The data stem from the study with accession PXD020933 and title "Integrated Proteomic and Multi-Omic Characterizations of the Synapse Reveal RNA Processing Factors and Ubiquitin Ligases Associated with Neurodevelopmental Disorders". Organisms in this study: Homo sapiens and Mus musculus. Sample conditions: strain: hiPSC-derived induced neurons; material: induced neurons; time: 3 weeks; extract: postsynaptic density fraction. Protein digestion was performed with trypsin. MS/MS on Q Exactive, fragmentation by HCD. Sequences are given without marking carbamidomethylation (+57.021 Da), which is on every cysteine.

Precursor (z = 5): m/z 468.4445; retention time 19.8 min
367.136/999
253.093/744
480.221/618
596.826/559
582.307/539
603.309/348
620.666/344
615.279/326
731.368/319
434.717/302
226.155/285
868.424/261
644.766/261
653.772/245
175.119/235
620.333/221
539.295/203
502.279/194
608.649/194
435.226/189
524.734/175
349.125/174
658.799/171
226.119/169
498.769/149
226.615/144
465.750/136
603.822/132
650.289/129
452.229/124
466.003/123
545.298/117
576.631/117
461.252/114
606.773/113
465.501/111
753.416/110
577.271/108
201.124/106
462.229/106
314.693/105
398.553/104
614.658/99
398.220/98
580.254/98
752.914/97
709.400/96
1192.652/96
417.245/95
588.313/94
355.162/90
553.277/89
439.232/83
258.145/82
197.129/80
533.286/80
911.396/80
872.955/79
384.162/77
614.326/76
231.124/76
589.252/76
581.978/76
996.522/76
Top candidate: DHNIPQESPKPVKHQGELER
How sure: secure, 99%
Monoisotopic mass: 2337.1826 Da
Precursor error: +1.5 ppm
Observed mass: 2337.186 Da
Peaks accounted for:
367.136/999 (b3+)
253.093/744 (b2+)
480.221/618 (b4+)
596.826/559 (y10++)
582.307/539 (none)
603.309/348 (y5+)
620.666/344 (y16+++ iso1)
615.279/326 (none)
731.368/319 (y6+)
434.717/302 (y7++)
226.155/285 (internal-PK)
868.424/261 (y7+)
644.766/261 (none)
653.772/245 (none)
175.119/235 (y1+)
620.333/221 (y16+++)
539.295/203 (y9-H2O++)
502.279/194 (y13+++)
608.649/194 (none)
435.226/189 (none)
524.734/175 (none)
349.125/174 (b3-H2O+)
658.799/171 (none)
226.119/169 (internal-PQ)
498.769/149 (y8++)
226.615/144 (none)
465.750/136 (none)
603.822/132 (none)
650.289/129 (none)
452.229/124 (a4+)
466.003/123 (none)
545.298/117 (y14+++)
576.631/117 (none)
461.252/114 (none)
606.773/113 (none)
465.501/111 (none)
753.416/110 (y13++ iso1)
577.271/108 (b5+)
201.124/106 (none)
462.229/106 (none)
314.693/105 (none)
398.553/104 (y10+++ iso1)
614.658/99 (none)
398.220/98 (y10+++)
580.254/98 (none)
752.914/97 (y13++)
709.400/96 (y12++)
1192.652/96 (y10+)
417.245/95 (y3+)
588.313/94 (y10-NH3++)
355.162/90 (internal-PQE)
553.277/89 (none)
439.232/83 (none)
258.145/82 (none)
197.129/80 (internal-PV)
533.286/80 (none)
911.396/80 (none)
872.955/79 (y15-NH3++)
384.162/77 (none)
614.326/76 (none)
231.124/76 (none)
589.252/76 (none)
581.978/76 (none)
996.522/76 (y8+)